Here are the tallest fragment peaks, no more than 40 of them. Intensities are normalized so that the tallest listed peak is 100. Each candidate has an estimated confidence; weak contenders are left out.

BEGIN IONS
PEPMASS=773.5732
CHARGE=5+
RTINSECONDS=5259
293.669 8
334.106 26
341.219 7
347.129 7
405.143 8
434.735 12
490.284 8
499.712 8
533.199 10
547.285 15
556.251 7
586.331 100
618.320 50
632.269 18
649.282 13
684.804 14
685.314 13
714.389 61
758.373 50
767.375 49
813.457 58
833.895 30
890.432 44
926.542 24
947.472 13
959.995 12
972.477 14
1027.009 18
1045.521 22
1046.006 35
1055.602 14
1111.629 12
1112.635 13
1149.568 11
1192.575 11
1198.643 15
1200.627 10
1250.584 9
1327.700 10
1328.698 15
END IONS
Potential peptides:
1. KHSDNEAESLADALSSTTNILTSDLFEEEKQESPK (tentative)
Peak labels:
- 1250.584: y10
- 833.895: y14++
- 890.432: y15++
- 499.712: b9++
- 556.251: b10++
- 649.282: b12++
- 684.804: b13++
- 1045.521: y18-H2O++
- 1046.006: y18-NH3++
- 341.219: int NIL

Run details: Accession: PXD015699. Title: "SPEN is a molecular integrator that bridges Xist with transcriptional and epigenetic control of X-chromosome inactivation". This sample is of Mus musculus origin. Conditions of this sample: material: nuclear extract; extract: GFP-trap immunoprecipitate. Proteins were subjected to digestion with trypsin. Run on Q Exactive HF-X, fragmented with HCD.